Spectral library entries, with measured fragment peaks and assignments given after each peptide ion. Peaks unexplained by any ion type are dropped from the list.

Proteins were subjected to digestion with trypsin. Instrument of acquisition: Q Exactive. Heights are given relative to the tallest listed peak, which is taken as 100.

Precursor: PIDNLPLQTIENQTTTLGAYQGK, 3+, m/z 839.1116
(101.071 35%) (imm(Q))
(129.102 34%) (y1-H2O)
(136.076 44%) (imm(Y))
(183.150 51%) (a2)
(204.134 37%) (y2)
(211.145 39%) (b2)
(326.174 42%) (b3)
(332.195 30%) (y3)
(339.203 35%) (internal PLQ)
(440.211 58%) (b4)
(495.260 41%) (y4)
(525.303 47%) (a5)
(553.299 100%) (b5)
(623.317 98%) (y6)
(736.404 49%) (y7)
(891.510 55%) (b8)
(933.473 44%) (y17^2)
(938.492 46%) (y9)
(974.532 30%) (b9-H2O)
(1039.552 41%) (y10)
Match confidence: 99%

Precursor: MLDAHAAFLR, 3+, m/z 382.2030
(104.053 48%) (imm(M))
(110.072 67%) (imm(H))
(120.081 13%) (imm(F))
(158.093 5%) (y1-NH3)
(175.119 29%) (y1)
(181.109 12%) (internal AH-CO)
(201.123 5%) (internal LD-CO)
(209.104 27%) (internal AH)
(217.137 31%) (a2)
(229.118 10%) (internal LD)
(245.131 3%) (b2)
(271.176 8%) (y2-NH3)
(280.141 6%) (internal AHA)
(288.202 4%) (y2)
(290.151 6%) (internal AAF)
(324.131 15%) (internal DAH)
(357.706 52%) (y6^2)
(393.226 10%) (y7^2)
(395.167 5%) (internal DAHA)
(418.245 4%) (y3-NH3)
(427.209 1%) (internal HAAF)
(435.272 15%) (y3)
(437.215 4%) (internal LDAH)
(450.739 13%) (y8^2)
(506.309 45%) (y4)
(560.322 2%) (y5-NH3)
(577.346 100%) (y5)
(714.406 15%) (y6)
(785.441 8%) (y7)
(900.472 5%) (y8)
Match confidence: 99%

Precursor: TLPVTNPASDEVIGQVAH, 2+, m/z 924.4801
(101.072 10%) (imm(Q))
(110.072 23%) (imm(H))
(156.077 50%) (y1)
(187.144 35%) (a2)
(197.129 51%) (b2-H2O)
(201.124 7%) (internal VT)
(215.140 20%) (b2)
(216.098 7%) (internal TN)
(227.114 29%) (y2)
(280.166 27%) (internal PVT-H2O)
(298.177 36%) (internal PVT)
(312.193 12%) (b3)
(326.182 13%) (y3)
(412.219 45%) (internal PVTN)
(500.200 7%) (internal PASDE)
(511.264 40%) (y5)
(580.313 6%) (internal PVTNPA)
(599.266 12%) (internal PASDEV)
(608.338 7%) (b6-H2O)
(611.807 21%) (y12^2)
(624.348 22%) (y6)
(723.414 9%) (b7)
(808.409 7%) (y16-H2O^2)
(808.906 10%) (y16-NH3^2)
(817.412 33%) (y16^2)
(852.461 9%) (y8)
(967.495 11%) (y9)
(996.508 16%) (b10)
(1054.509 21%) (y10)
(1125.554 13%) (b11)
(1204.598 9%) (y12-H2O)
(1222.608 100%) (y12)
(1336.653 19%) (y13)
(1437.697 26%) (y14)
Match confidence: 99%

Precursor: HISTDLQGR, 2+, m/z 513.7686
(101.072 3%) (imm(Q))
(110.072 95%) (imm(H))
(112.087 2%) (imm(R-NH3))
(158.093 3%) (y1-NH3)
(175.119 13%) (y1)
(223.156 92%) (a2)
(232.141 3%) (y2)
(251.151 33%) (b2)
(304.114 4%) (internal STD)
(343.172 3%) (y3-NH3)
(360.199 2%) (y3)
(417.198 3%) (internal ISTD)
(473.283 25%) (y4)
(504.768 3%) (parent-H2O^2)
(554.258 2%) (b5)
(588.308 3%) (y5)
(689.359 7%) (y6)
(758.377 4%) (y7-H2O)
(759.368 3%) (y7-NH3)
(776.391 100%) (y7)
(889.476 35%) (y8)
Match confidence: 99%

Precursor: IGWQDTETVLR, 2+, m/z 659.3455
(101.072 31%) (imm(Q))
(143.118 11%) (a2)
(159.092 100%) (imm(W))
(171.113 16%) (b2)
(175.119 46%) (y1)
(288.202 9%) (y2)
(488.323 11%) (y4)
(617.365 10%) (y5)
(718.412 29%) (y6)
(833.438 56%) (y7)
(944.470 23%) (y8-NH3)
(961.496 41%) (y8)
(1204.595 25%) (y10)
Match confidence: 99%